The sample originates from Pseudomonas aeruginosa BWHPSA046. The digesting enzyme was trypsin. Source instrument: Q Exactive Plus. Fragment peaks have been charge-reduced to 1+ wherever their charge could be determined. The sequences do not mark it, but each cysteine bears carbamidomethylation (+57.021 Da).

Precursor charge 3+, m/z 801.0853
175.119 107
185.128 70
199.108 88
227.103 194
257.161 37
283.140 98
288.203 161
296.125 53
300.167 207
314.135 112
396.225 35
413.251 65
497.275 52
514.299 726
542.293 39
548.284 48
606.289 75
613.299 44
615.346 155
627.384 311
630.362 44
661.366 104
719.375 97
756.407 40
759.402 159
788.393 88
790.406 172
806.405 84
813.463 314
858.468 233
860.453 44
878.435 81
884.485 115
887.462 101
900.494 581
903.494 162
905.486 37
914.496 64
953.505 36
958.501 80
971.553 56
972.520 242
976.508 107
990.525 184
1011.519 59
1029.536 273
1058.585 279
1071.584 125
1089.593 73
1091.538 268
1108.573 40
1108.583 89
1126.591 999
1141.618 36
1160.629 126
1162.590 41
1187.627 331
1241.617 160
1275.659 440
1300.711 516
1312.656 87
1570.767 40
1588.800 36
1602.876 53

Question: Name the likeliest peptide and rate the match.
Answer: IAPEHLELSVADPESWLPEIR
Estimated probability: 0.99

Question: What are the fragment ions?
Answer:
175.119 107 y1
185.128 70 b2
199.108 88 int. PE-28
227.103 194 int. PE
257.161 37 ?
283.140 98 ?
288.203 161 y2
296.125 53 int. PES-18
300.167 207 ?
314.135 112 int. PES
396.225 35 ?
413.251 65 ?
497.275 52 y4-17
514.299 726 y4
542.293 39 ?
548.284 48 b5
606.289 75 int. PEHLE
613.299 44 int. PESWL
615.346 155 ?
627.384 311 y5
630.362 44 ?
661.366 104 b6
719.375 97 int. PEHLEL
756.407 40 ?
759.402 159 ?
788.393 88 ?
790.406 172 b7
806.405 84 ?
813.463 314 y6
858.468 233 ?
860.453 44 ?
878.435 81 ?
884.485 115 ?
887.462 101 ?
900.494 581 y7
903.494 162 b8
905.486 37 ?
914.496 64 ?
953.505 36 ?
958.501 80 ?
971.553 56 ?
972.520 242 b9-18
976.508 107 ?
990.525 184 b9
1011.519 59 y8-18
1029.536 273 y8
1058.585 279 ?
1071.584 125 b10-18
1089.593 73 b10
1091.538 268 ?
1108.573 40 ?
1108.583 89 y9-18
1126.591 999 y9
1141.618 36 ?
1160.629 126 b11
1162.590 41 ?
1187.627 331 ?
1241.617 160 y10
1275.659 440 b12
1300.711 516 ?
1312.656 87 y11
1570.767 40 b15-18
1588.800 36 b15
1602.876 53 ?

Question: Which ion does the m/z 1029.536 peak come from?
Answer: m/z 1029.536 is y8: the last 8 residues (ESWLPEIR), charge 1+.

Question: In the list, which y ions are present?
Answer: y1, y2, y4, y5, y6, y7, y8, y9, y10 and y11.